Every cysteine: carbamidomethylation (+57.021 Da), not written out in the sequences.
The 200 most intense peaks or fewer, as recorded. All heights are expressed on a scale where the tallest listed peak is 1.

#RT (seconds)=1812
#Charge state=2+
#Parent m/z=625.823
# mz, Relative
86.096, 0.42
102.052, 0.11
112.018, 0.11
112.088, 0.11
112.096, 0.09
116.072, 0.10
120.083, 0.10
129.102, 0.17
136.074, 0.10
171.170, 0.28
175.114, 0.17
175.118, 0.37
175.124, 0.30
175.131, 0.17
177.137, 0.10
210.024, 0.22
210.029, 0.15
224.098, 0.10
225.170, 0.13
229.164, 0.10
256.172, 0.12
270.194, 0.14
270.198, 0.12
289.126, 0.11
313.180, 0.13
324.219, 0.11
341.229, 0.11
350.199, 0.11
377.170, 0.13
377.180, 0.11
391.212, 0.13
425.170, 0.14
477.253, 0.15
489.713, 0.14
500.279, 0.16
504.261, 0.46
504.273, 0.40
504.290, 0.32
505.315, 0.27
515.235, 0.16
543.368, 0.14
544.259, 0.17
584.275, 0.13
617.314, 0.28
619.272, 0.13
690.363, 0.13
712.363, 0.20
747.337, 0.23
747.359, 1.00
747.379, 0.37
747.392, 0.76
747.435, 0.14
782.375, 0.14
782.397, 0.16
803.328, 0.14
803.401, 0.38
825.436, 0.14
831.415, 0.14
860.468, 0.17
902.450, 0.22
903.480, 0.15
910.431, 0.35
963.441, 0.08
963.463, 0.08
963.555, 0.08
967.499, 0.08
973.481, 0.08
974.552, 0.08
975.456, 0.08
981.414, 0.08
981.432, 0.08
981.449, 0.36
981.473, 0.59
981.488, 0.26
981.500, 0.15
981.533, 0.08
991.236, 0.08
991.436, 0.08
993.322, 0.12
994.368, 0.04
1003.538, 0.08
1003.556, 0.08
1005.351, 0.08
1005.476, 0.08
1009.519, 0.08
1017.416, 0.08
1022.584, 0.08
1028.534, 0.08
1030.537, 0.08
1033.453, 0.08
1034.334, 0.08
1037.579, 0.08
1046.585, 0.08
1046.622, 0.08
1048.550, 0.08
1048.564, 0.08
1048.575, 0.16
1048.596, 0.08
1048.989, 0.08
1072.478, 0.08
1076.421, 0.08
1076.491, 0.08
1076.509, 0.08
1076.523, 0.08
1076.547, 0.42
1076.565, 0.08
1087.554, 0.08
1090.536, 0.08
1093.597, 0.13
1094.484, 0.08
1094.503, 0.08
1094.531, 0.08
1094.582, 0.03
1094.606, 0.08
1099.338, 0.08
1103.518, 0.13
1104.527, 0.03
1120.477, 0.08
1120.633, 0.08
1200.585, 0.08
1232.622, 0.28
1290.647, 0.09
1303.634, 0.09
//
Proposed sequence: LRAQYDISER 90%
PTMs: none
Elemental formula: C53H87N17O18
Calculated monoisotopic mass: 1249.6415 Da
Measured neutral mass: 1249.631 Da
Marked peaks:
| m/z | ion |
|---|---|
| 86.10 | immonium L/I |
| 112.09 | immonium R-17 |
| 136.07 | immonium Y |
| 175.12 | y_1 |
| 270.19 | b_2 |
| 341.23 | b_3 |
| 504.27 | y_4 |
| 617.31 | prec-17^2 |
| 747.38 | b_6 |
| 782.38 | y_6 |
| 860.47 | b_7 |
| 910.43 | y_7 |
| 963.46 | y_8-18 |
| 981.47 | y_8 |
| 1048.55 | a_9 |
| 1076.55 | b_9 |

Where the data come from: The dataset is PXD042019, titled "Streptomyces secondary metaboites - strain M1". The sample was taken from Streptomyces globisporus. Proteins were digested with trypsin. Acquisition instrument: TripleTOF 5600.